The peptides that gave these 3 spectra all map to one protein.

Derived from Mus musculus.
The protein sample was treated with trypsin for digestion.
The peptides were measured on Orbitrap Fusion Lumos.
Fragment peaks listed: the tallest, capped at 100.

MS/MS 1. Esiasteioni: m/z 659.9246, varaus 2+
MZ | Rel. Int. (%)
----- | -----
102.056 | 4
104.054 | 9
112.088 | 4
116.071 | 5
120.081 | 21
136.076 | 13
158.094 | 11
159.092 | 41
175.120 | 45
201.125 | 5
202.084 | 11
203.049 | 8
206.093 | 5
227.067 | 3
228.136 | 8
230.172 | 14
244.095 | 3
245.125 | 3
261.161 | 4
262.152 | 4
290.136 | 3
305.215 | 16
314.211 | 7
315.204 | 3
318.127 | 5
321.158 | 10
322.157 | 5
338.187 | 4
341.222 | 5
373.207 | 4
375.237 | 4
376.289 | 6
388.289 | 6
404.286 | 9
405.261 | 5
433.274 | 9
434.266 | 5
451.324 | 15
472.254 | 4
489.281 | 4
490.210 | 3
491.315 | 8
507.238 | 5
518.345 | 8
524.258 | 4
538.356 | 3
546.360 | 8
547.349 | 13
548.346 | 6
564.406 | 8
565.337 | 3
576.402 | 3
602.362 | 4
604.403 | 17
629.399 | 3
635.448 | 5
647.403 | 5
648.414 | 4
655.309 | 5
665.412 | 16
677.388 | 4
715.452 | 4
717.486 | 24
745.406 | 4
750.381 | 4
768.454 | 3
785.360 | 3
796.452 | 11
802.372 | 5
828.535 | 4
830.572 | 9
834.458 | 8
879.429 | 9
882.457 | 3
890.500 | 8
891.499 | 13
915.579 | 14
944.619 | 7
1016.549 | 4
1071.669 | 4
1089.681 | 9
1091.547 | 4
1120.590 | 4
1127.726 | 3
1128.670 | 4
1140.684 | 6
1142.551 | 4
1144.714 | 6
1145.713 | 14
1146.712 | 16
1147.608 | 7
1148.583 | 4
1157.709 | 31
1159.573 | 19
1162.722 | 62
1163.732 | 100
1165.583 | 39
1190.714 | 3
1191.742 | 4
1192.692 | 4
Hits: {"(tmtpro)-VSLLLNLSR": 0.99}
Peak labels: immonium R-17 at 112.088; y1-17 at 158.094; y1 at 175.120; y2-17 at 245.125; y2 at 262.152; whole tag at 305.215; y3 at 375.237; a1 at 376.289; b1 at 404.286; y4-17 at 472.254; y4 at 489.281; b2 at 491.315; a3 at 576.402; y5 at 602.362; b3 at 604.403; y6 at 715.452; b4 at 717.486; y7 at 828.535; b5 at 830.572; b6 at 944.619

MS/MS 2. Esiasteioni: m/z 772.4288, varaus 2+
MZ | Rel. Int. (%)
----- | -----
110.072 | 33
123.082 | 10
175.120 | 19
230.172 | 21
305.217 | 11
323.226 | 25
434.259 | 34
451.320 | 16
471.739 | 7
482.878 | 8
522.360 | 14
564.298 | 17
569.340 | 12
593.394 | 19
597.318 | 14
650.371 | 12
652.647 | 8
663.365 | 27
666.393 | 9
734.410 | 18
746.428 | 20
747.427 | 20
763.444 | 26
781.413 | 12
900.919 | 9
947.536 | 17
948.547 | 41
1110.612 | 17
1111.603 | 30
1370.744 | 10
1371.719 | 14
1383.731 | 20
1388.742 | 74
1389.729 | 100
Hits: {"(tmtpro)-EYPSPPPSPLR": 0.99}
Peak labels: y1 at 175.120; whole tag at 305.217; b1 at 434.259; y5 at 569.340; b2 at 597.318; y6 at 666.393; y7-17 at 746.428; y7 at 763.444; b4 at 781.413; y9 at 947.536; y10 at 1110.612

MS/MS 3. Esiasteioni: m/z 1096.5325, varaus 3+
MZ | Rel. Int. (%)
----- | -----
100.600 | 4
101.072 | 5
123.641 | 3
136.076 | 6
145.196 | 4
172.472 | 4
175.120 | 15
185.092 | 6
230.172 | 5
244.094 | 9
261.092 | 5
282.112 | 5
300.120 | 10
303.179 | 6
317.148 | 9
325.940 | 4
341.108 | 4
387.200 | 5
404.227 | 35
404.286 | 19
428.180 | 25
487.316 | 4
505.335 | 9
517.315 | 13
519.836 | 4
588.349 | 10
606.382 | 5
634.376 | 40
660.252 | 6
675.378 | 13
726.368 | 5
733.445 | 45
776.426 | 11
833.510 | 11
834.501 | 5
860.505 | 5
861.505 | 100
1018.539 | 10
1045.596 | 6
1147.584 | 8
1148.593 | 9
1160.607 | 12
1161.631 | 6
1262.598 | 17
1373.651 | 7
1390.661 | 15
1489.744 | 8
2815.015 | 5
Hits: {"(tmtpro)-VTEVQPSDQYSMEVQDENQTSAITQR": 0.99}
Peak labels: immonium Q at 101.072; immonium Y at 136.076; y1 at 175.120; internal PS at 185.092; internal DQ at 244.094; internal ME at 261.092; internal PSD-18 at 282.112; internal PSD at 300.120; y2 at 303.179; internal QTS at 317.148; y3-17 at 387.200; y3 at 404.227; b1 at 404.286; internal QPSD at 428.180; b2-18 at 487.316; b2 at 505.335; y4 at 517.315; y5 at 588.349; a3 at 606.382; b3 at 634.376; y6 at 675.378; b4 at 733.445; y7 at 776.426; a5 at 833.510; b5 at 861.505; y9 at 1018.539; b7 at 1045.596; y10 at 1147.584; y10 isotope at 1148.593; b8 at 1160.607; y11 at 1262.598; y12-17 at 1373.651; y12 at 1390.661; y13 at 1489.744

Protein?
Protein TANC2 (Tanc2, A2A690).